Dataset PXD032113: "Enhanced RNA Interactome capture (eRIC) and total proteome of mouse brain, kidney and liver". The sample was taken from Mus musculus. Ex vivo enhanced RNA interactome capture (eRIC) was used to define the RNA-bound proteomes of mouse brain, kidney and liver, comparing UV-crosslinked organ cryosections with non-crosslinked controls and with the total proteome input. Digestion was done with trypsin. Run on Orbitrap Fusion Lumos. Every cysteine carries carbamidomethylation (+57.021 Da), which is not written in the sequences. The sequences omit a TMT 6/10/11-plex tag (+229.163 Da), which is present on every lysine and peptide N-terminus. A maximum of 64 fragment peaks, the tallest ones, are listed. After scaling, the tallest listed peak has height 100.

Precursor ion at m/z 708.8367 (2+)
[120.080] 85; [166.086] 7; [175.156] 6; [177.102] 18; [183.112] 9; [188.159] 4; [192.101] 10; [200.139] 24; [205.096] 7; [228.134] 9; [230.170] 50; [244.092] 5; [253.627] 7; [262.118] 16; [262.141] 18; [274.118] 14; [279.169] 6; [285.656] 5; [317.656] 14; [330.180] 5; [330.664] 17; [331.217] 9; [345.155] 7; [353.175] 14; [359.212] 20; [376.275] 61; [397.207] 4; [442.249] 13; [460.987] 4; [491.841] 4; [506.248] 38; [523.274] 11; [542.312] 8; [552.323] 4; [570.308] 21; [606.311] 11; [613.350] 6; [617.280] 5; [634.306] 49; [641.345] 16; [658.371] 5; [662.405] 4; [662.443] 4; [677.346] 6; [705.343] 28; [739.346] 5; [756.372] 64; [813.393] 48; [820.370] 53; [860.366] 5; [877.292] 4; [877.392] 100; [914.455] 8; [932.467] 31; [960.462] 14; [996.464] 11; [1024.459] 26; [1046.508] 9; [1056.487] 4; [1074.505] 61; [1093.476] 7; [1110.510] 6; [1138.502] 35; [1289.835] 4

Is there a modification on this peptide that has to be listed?
Yes, the peptide has oxidation on M2.

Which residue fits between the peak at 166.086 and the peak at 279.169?
It works out to 113.083, which fits leucine or isoleucine (L/I) (residue mass 113.084).

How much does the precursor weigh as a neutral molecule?
Result 1415.659 Da; calc: (m/z − 1.00728) × 2.

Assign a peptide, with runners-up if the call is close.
{"EM[+15.9949]QADGFNIF": "99%"}

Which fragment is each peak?
F immonium at 120.080 | y1 at 166.086 | internal-GF-CO at 177.102 | internal-NI-CO at 200.139 | internal-GF at 205.096 | internal-NI at 228.134 | cleaved tag at 230.170 | internal-ADG at 244.092 | internal-FN at 262.118 | y2 at 279.169 | a1 at 331.217 | b1 at 359.212 | b2-CH4SO at 442.249 | b2 at 506.248 | b3-CH4SO at 570.308 | a3 at 606.311 | b3-NH3 at 617.280 | b3 at 634.306 | b4-CH4SO at 641.345 | a4 at 677.346 | b4 at 705.343 | b5-CH4SO at 756.372 | b6-CH4SO at 813.393 | b5 at 820.370 | b6-NH3 at 860.366 | b6 at 877.392 | b7-CH4SO at 960.462 | a7 at 996.464 | b7 at 1024.459 | b8-CH4SO at 1074.505 | a8 at 1110.510 | b8 at 1138.502

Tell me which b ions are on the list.
b1, b2, b3, b4, b5, b6, b7 and b8.

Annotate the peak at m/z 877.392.
m/z 877.392, ion b6, the first 6 residues (EMQADG), charge 1+.